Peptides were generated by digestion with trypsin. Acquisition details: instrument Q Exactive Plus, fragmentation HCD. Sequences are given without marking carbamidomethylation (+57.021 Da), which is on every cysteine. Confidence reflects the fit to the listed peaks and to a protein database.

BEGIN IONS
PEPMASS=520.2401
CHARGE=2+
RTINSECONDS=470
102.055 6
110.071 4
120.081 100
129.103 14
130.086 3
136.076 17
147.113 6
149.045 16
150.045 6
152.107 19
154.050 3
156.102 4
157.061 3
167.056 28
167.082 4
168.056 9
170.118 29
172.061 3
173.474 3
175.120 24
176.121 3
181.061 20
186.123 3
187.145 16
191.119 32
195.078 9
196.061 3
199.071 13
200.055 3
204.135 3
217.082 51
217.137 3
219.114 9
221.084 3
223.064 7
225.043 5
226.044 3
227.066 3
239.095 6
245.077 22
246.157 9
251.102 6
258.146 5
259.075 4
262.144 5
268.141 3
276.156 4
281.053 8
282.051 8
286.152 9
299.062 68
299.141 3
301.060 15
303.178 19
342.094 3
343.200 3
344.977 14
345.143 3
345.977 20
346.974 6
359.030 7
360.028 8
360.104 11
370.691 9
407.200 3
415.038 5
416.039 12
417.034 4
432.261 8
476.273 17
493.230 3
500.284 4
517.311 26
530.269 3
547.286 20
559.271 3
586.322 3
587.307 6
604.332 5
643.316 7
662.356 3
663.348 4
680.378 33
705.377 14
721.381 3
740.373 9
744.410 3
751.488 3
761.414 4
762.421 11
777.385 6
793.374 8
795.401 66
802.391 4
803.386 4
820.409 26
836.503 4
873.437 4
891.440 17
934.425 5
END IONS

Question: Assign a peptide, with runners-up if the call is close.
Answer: DEDYK(+86.04)QR (90%)

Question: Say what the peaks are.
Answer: 102.055 is Imm-E | 136.076 is Imm-Y | 175.120 is y1 | 176.121 is y1 M+1 | 217.082 is a2 | 227.066 is b2-18 | 245.077 is b2 | 286.152 is y2-17 | 303.178 is y2 | 342.094 is b3-18 | 360.104 is b3 | 493.230 is internal DYK(+86.04) | 500.284 is y3-17 | 517.311 is y3 | 663.348 is y4-17 | 680.378 is y4 | 777.385 is y5-18 | 795.401 is y5

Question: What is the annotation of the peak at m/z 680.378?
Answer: m/z 680.378: y4, the last 4 residues (YKQR), charge 1+.

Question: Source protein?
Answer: Heterogeneous nuclear ribonucleoprotein U (Hnrnpu, Q8VEK3), residues 586 to 592.

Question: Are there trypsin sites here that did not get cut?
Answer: None.